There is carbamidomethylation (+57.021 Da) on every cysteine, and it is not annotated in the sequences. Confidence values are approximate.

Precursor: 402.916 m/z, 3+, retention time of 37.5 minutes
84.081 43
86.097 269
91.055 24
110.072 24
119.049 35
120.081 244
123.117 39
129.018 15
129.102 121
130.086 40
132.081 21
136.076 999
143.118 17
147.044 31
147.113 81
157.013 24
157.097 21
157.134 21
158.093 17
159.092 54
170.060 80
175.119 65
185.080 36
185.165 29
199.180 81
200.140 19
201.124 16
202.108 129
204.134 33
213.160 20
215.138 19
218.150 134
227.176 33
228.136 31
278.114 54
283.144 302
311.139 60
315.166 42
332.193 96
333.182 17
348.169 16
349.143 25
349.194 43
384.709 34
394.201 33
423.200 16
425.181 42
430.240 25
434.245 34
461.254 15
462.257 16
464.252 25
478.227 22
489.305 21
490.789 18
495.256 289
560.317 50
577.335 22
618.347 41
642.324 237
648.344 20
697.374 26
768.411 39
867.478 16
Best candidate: ILIVAHGNTIR (confident, 99%)
Molecular formula: C54H95N17O14
Monoisotopic mass: 1205.7244 Da
Protein's organism: Ectocarpus siliculosus
Neutral mass: 1205.726 Da
Stretches of unproven order: G7-I10
Matched peaks:
86.097: imm(L/I)
110.072: imm(H)
158.093: y1-NH3
175.119: y1
199.180: a2
227.176: b2
349.194: y6++
384.709: y7++
434.245: y8++
490.789: y9++
560.317: y5
697.374: y6
768.411: y7
867.478: y8

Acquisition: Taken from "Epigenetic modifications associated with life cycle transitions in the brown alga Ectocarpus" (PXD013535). The sample originates from Ectocarpus siliculosus. Conditions of this sample: strain: Ec32; material: histones from isolated nuclei; extract: acid-extracted histones, SDS-PAGE gel band, protease digest. Peptides were produced with trypsin as the protease. Tandem mass spectra were obtained on Q Exactive HF-X by means of HCD fragmentation.